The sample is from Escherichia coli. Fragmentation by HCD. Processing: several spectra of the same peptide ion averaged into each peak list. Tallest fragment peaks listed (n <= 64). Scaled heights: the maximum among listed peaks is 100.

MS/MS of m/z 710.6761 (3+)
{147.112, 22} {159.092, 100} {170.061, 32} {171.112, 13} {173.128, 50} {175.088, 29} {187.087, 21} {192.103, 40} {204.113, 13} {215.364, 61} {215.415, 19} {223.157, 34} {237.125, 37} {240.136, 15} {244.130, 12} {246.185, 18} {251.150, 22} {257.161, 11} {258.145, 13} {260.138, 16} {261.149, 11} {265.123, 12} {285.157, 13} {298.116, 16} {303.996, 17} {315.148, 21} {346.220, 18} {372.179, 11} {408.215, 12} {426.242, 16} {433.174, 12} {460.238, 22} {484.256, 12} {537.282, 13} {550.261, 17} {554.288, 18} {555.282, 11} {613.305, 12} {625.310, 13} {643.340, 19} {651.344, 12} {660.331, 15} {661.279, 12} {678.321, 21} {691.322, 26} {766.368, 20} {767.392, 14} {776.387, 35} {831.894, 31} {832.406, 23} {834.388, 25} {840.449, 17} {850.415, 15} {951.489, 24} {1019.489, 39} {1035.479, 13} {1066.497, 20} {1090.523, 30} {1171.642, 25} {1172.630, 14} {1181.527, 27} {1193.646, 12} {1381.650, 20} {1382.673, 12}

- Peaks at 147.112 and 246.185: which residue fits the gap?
  A gap of 99.073 fits valine (V), residue mass 99.068.

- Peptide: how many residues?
  19 residues.

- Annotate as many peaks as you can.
  y1	147.11
imm. W	159.09
a2	237.13
internal GLS-H2O	240.14
y2	246.19
internal GLS	258.15
b2	265.12
b3-H2O	433.17
y5	537.28
y6	651.34
y13²⁺	691.32
y7	766.37
y15-H2O²⁺	767.39
y15²⁺	776.39
y16-NH3²⁺	831.89
y16-NH3²⁺ 13C	832.41
y16²⁺	840.45
y9	951.49
y10	1066.50
y11	1181.53
y13	1381.65
y13 13C	1382.67

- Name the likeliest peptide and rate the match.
  1) YTWQGLSLDDGKDNAGYVK	secure, 99%

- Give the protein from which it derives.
  Antigen 43 (flu, P39180), residues 891 to 909.

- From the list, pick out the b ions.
  b2.